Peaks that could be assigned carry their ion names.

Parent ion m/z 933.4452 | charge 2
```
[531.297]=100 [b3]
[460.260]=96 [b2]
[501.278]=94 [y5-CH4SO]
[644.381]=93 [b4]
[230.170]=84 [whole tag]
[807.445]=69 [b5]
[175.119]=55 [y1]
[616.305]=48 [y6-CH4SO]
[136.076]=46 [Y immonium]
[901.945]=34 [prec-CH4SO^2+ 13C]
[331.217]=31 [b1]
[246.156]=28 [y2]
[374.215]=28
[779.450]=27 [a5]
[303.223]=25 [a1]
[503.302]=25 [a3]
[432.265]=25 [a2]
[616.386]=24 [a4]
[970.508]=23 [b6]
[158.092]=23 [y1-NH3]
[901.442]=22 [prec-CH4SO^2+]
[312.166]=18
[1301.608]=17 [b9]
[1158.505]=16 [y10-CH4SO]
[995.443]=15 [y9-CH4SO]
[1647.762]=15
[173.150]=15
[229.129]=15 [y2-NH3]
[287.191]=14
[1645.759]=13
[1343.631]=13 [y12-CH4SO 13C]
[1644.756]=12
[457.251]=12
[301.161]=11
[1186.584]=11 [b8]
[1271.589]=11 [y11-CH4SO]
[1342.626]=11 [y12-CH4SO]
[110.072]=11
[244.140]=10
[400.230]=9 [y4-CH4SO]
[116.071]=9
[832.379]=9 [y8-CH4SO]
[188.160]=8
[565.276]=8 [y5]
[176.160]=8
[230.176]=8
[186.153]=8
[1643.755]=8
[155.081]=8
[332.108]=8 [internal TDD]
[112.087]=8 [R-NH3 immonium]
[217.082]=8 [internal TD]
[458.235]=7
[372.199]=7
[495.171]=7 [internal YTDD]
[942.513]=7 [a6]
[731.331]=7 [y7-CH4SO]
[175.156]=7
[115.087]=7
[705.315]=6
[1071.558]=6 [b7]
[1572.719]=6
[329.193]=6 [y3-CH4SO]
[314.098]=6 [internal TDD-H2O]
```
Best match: (tmt)-TEALYYTDDTAM(ox)AR
Probability correct: 0.99
Modified residues: a TMT 6/10/11-plex tag on the N-terminus and oxidation on M12; Monoisotopic mass: 1864.8716 Da; Error: +2.3 ppm; Intensity explained: 82%; Cleavages seen: 11 of 13; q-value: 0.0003; Protein: ADP-ribosylhydrolase ARH3 (ADPRS, Q9NX46); Residues: 70-83; Species: Homo sapiens; Order not shown by the fragments: T10-M12

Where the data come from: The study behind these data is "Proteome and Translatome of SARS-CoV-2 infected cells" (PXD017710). In terms of species, the sample is from Homo sapiens. Experimental condition: run type: fraction series; material: cells; fraction: 2. The protease here was trypsin. Fragmentation: HCD; instrument: Q Exactive HF.